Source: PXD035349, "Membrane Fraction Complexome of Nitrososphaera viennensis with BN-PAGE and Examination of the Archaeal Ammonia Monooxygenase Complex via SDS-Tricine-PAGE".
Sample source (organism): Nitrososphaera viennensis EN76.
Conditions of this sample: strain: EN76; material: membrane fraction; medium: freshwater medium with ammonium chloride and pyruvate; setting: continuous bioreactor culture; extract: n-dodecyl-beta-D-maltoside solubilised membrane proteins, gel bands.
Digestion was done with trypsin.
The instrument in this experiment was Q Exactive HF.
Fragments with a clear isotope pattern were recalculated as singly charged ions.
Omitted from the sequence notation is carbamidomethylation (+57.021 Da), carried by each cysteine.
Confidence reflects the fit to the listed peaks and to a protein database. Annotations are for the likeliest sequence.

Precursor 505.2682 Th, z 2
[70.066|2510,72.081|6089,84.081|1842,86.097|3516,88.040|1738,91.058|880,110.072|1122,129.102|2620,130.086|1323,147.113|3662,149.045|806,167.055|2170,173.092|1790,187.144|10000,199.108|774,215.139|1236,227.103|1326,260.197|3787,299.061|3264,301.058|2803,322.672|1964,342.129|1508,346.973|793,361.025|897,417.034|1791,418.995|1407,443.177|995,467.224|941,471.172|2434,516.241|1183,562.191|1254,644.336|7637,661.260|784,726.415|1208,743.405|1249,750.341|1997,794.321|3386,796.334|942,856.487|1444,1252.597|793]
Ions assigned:
147.113: y1
260.197: y2
726.415: y6
750.341: b6
129.102: y1-H2O
130.086: y1-NH3
84.081: imm K-NH3
86.097: imm L/I
88.040: imm D
110.072: imm H
Peptide: (+26.02)-EQHTLDIK, less likely, 30%